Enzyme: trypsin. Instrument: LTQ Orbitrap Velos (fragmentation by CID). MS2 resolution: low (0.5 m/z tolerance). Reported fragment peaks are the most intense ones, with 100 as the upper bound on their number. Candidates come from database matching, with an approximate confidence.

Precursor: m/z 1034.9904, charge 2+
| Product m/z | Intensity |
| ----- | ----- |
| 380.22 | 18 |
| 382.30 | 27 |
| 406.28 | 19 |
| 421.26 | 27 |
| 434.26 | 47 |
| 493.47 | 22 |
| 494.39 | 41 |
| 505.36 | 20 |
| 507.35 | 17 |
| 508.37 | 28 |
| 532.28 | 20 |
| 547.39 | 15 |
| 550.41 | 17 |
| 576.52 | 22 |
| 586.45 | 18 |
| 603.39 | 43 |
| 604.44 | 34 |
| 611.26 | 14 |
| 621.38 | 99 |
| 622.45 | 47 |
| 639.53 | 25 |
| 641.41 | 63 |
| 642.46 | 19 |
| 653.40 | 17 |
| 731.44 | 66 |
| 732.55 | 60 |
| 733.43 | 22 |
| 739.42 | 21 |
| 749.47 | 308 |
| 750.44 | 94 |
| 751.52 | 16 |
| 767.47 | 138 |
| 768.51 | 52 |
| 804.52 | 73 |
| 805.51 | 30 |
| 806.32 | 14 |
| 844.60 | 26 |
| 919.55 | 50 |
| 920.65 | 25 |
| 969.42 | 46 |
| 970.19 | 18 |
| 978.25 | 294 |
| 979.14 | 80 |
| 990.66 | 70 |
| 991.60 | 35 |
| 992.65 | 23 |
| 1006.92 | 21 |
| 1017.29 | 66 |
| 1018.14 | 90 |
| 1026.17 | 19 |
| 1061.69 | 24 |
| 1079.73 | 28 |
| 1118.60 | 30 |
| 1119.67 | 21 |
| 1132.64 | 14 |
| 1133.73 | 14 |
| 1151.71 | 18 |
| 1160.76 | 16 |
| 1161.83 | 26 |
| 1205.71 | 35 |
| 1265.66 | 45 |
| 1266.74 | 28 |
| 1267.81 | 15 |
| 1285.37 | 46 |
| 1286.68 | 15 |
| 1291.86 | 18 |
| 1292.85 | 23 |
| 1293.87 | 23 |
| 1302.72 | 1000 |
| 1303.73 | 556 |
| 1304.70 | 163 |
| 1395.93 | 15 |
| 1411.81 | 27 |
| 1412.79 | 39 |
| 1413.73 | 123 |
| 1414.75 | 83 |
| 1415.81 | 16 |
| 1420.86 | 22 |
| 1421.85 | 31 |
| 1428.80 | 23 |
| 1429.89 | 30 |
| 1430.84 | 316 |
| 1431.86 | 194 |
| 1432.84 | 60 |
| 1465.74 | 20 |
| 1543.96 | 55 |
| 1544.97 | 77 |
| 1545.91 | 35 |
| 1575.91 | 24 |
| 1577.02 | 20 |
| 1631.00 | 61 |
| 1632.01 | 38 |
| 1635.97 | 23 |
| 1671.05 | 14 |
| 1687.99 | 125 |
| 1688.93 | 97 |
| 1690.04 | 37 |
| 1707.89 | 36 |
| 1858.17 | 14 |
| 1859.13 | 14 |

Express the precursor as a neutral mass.
2067.966 Da, found by subtracting 1.00728 from the m/z and multiplying the difference by 2.

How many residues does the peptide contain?
The peptide has 20 residues.

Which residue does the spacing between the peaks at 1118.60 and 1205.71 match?
The spacing of 87.11 matches serine (S), whose residue mass is 87.03.

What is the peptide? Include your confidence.
GGPGLGSIQPSQADYFMSTR
How sure: secure, 99%

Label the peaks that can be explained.
382.30 b5 | 421.26 b6-H2O | 494.39 y4 | 508.37 b7-H2O | 603.39 y10++ | 621.38 b8-H2O | 622.45 b8-H2O M+1 | 639.53 b8 | 641.41 y5 | 642.46 y5 M+1 | 749.47 b9-H2O | 767.47 b9 | 768.51 b9 M+1 | 804.52 y6 | 805.51 y6 M+1 | 844.60 y15++ | 919.55 y7 | 920.65 y7 M+1 | 978.25 y18++ | 990.66 y8 | 991.60 y8 M+1 | 1061.69 b12-H2O | 1079.73 b12 | 1118.60 y9 | 1119.67 y9 M+1 | 1205.71 y10 | 1265.66 b14 | 1266.74 b14 M+1 | 1302.72 y11 | 1303.73 y11 M+1 | 1411.81 b15-NH3 | 1412.79 y12-H2O | 1413.73 y12-NH3 | 1414.75 y12-NH3 M+1 | 1428.80 b15 | 1430.84 y12 | 1431.86 y12 M+1 | 1543.96 y13 | 1575.91 b16 | 1577.02 b16 M+1 | 1631.00 y14 | 1632.01 y14 M+1 | 1687.99 y15

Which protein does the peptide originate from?
Ferredoxin/flavodoxin oxidoreductase,alpha subunit (CD630_01160, Q18CK8), residues 107 to 126.